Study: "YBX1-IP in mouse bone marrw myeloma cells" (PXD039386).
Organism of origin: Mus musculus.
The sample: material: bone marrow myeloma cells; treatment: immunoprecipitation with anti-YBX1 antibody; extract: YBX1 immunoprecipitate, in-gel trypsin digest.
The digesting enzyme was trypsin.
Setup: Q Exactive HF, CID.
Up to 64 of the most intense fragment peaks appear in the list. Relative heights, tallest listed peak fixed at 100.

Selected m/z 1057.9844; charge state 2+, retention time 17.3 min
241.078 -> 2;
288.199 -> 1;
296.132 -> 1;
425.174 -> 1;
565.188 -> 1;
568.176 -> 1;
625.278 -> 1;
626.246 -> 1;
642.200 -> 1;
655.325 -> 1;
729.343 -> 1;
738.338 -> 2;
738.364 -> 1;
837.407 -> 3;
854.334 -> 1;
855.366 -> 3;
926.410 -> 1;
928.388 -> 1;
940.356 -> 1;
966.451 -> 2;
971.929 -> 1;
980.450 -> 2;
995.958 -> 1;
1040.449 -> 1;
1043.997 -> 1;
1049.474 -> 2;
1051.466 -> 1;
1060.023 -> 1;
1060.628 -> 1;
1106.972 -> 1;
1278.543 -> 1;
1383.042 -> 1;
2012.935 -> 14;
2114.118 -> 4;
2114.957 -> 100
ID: TH[+57.0215]EAEIVEGENHTYC[+57.0215]IR 20% or [+57.0215]-THEAEIVEGENHTYC[+57.0215]IR 15%
Too few site-determining ions to place the modification firmly.
Observed mass: 2113.954 Da
Peak annotations for the first candidate:
288.199 y2
1278.543 y10
296.132 b2
425.174 b3
738.338 b6
837.407 b7
966.451 b8
1049.474 precursor-NH3^2